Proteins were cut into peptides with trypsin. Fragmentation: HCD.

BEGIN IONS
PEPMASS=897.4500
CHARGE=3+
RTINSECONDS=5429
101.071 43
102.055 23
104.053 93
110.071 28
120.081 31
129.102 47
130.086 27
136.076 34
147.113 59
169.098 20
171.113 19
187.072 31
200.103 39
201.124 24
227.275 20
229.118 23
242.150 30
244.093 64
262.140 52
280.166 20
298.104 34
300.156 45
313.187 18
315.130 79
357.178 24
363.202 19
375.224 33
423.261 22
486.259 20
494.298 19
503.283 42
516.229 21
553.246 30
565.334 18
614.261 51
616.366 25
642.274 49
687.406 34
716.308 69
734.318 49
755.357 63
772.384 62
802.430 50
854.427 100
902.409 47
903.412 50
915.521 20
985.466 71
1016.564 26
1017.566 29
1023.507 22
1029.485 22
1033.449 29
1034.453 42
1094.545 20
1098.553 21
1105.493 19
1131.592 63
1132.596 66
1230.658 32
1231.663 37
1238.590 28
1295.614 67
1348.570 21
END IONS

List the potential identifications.
EPVMNYPAMAQDLVDTLDALQIDK (probable, 90%)

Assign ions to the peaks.
101.071 (Q immonium), 102.055 (a1), 104.053 (M immonium), 129.102 (y1-H2O), 130.086 (y1-NH3), 136.076 (Y immonium), 147.113 (y1), 262.140 (y2), 300.156 (int LDA), 313.187 (int ALQ), 315.130 (int AQD), 357.178 (int QDL), 375.224 (y3), 486.259 (y4-NH3), 503.283 (y4), 553.246 (b5-H2O), 614.261 (int PAMAQD), 616.366 (y5), 687.406 (y6), 716.308 (b6-H2O), 734.318 (b6), 802.430 (y7), 902.409 (b8), 903.412 (b8 iso1), 915.521 (y8), 1016.564 (y9), 1017.566 (y9 iso1), 1033.449 (b9), 1131.592 (y10), 1132.596 (y10 iso1), 1230.658 (y11), 1231.663 (y11 iso1)
Probably co-isolated: DPQTEAIVMIGEIGGSAEEEAAAYIK, 3+, precursor 898.11. Ions: 423.261 (y3), 494.298 (y4), 565.334 (y5), 642.274 (b6), 755.357 (b7), 854.427 (b8), 985.466 (b9), 1023.507 (y9), 1098.553 (b10), 1238.590 (y12), 1295.614 (y13)